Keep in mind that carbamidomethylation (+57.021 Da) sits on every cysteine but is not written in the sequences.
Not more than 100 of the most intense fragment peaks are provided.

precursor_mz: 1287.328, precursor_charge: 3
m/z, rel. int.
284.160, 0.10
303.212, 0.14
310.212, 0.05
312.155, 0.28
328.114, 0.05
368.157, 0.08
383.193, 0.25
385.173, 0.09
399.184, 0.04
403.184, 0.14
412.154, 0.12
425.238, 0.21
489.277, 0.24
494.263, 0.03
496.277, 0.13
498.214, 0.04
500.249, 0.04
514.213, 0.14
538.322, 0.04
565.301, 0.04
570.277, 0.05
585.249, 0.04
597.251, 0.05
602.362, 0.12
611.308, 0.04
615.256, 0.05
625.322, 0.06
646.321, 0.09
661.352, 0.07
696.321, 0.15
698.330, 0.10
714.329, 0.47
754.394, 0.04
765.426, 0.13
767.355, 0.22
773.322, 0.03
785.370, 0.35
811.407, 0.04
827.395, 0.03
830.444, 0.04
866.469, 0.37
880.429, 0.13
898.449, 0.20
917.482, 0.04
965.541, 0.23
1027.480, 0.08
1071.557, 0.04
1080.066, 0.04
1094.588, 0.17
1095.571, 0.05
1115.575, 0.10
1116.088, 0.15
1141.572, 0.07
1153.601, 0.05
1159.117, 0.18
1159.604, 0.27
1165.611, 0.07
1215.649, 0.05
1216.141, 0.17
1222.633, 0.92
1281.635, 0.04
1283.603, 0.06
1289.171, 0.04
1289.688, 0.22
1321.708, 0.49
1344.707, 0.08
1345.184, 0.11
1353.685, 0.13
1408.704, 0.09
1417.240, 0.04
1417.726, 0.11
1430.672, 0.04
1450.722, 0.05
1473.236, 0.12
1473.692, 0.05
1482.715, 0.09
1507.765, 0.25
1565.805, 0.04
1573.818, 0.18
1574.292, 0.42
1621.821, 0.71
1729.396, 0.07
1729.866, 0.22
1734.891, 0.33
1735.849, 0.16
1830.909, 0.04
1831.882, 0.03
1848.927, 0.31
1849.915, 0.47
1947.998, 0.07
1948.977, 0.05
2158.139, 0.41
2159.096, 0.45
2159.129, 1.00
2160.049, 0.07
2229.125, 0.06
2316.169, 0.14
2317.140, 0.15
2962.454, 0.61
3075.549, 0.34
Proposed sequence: SLSDPDVAIEQQFISAPLVDINGEVGAEVTYLGEKR [0.99]
Elemental formula: C170H271N43O59
Calculated mass: 3858.9527 Da
Intensity explained: 64%
Bond coverage: 26 of 35
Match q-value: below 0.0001
Protein: Heat shock protein Hsp88 (SMACR_01721, A0A8S8ZYJ1)
Position in protein: 74-109
Organism: Sordaria macrospora
Order not fixed by the main ion series: S1-D4, P5-D6, P17-L18, G23-E24, G33-E34, K35-R36
Ions assigned:
303.212 y2
489.277 y4
602.362 y5
765.426 y6
866.469 y7
965.541 y8
1094.588 y9
1165.611 y10
1222.633 y11
1321.708 y12
661.352 y12++
1507.765 y14
754.394 y14++
1621.821 y15
811.407 y15++
1734.891 y16
1849.915 y17
1948.977 y18
2159.129 y20
1080.066 y20++
1115.575 y21++
1159.117 y22++
1215.649 y23++
1289.171 y24++
1417.240 y26++
3075.549 y28
1573.818 y29++
1729.396 y32++
403.184 b4
615.256 b6
714.329 b7
785.370 b8
898.449 b9
1027.480 b10
1283.603 b12
1430.672 b13
1831.882 y17-H2O
1071.557 y20-NH3++
1344.707 y25-NH3++
1408.704 y26-NH3++
1473.236 y27-NH3++
385.173 b4-H2O
597.251 b6-H2O
696.321 b7-H2O
767.355 b8-H2O
880.429 b9-H2O
1281.635 p-NH3+++
310.212 internal PLV
312.155 internal PDV
328.114 internal DPD
383.193 internal PDVA
425.238 internal PLVD
496.277 internal PDVAI
538.322 internal PLVDI
625.322 internal PDVAIE

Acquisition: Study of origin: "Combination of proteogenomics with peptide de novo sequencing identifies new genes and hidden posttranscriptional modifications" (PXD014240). The material is from Sordaria macrospora. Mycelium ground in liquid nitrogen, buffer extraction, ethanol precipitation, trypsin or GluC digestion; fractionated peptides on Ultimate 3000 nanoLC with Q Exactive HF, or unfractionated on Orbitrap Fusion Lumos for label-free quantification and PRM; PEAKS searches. Sample conditions: strain: R19027 (wild type); genotype: wild type; genome: PRJNA391581; material: mycelium; time: 7 days; medium: BMM liquid medium; method: trypsin digestion, pH 8. Proteins were subjected to digestion with trypsin.